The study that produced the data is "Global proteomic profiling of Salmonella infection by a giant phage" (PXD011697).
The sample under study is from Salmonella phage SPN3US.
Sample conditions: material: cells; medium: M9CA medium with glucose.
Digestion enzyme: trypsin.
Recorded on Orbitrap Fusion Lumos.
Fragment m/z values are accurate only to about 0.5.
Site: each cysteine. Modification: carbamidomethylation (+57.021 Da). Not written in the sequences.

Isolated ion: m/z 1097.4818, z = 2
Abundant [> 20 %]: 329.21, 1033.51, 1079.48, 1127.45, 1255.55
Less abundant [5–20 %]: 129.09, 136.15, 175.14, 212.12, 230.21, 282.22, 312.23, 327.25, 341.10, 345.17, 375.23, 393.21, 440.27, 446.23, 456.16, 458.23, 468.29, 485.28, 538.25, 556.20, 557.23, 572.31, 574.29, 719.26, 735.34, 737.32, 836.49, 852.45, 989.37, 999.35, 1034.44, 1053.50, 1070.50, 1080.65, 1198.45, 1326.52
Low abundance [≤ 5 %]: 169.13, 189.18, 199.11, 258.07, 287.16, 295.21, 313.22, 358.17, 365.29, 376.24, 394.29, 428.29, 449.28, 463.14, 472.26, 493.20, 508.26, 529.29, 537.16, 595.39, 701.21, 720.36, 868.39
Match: DTQTGAYMAGAGAYTYNEPGR (99%)
Mass error: +2.6 ppm
Measured neutral mass: 2192.949 Da
Labelled peaks: 329.21 y3, 1255.55 y12, 1127.45 y10, 999.35 y8, 175.14 y1, 836.49 y7, 572.31 y5, 1070.50 y9, 458.23 y4, 327.25 b3-H2O, 345.17 b3, 737.32 b7, 574.29 b6, 556.20 b6-H2O, 1053.50 y9-NH3, 735.34 y6, 446.23 b4, 1326.52 y13, 136.15 immonium Y, 719.26 b7-H2O, 312.23 y3-NH3, 440.27 y4-H2O, 485.28 b5-H2O, 428.29 b4-H2O, 199.11 b2-H2O, 189.18 a2, 868.39 b8